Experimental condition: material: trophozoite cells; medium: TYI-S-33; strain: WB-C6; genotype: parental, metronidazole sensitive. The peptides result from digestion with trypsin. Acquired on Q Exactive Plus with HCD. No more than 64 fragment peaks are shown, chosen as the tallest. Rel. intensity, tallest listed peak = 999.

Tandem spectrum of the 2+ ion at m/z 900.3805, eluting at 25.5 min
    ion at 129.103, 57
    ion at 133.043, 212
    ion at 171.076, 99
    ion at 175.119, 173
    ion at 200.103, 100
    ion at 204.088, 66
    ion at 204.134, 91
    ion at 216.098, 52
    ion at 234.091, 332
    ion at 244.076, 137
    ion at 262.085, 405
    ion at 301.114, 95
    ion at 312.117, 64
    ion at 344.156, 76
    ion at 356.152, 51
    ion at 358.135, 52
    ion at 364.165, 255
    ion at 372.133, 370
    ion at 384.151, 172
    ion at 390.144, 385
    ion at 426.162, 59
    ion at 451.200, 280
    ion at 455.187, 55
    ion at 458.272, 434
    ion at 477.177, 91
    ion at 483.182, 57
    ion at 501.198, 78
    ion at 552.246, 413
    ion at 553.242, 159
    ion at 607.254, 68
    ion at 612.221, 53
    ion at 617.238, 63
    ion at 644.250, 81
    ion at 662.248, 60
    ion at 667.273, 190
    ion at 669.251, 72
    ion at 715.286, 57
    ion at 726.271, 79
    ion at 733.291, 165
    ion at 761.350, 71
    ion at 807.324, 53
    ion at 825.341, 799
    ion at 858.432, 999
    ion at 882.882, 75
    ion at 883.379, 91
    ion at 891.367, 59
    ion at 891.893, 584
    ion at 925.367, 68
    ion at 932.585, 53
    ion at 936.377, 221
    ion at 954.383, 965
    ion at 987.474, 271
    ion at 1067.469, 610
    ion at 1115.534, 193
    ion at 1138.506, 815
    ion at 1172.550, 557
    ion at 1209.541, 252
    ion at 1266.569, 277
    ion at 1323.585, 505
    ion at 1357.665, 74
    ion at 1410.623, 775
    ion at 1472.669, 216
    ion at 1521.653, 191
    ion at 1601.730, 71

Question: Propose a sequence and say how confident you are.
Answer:
#1 C[+57.0215]TQSGGAAIEGTDTSC[+57.0215]GK: 99%

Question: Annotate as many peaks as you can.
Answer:
y9	954.383
y11	1138.506
y8	825.341
y15	1410.623
y10	1067.469
y14	1323.585
y5	552.246
b2	262.085
b3	390.144
b3-H2O	372.133
a2	234.091
y4	451.200
y13	1266.569
y3	364.165
y12	1209.541
y9-H2O	936.377
a1	133.043
y16-NH3	1521.653
y6	667.273
b8	733.291
b2-H2O	244.076
y2	204.134
b4	477.177
b7-H2O	644.250
p-H2O++	891.367
b8-H2O	715.286
y1-H2O	129.103
y8-H2O	807.324
int QS	216.098
Apparently also in the isolation window: QAEDGQGGAEPSSEPVSR (2+), giving y1 175.119, b2 200.103, y4 458.272, b5 501.198, y8 858.432, y9 987.474, y11 1115.534, y12 1172.550, y15 1472.669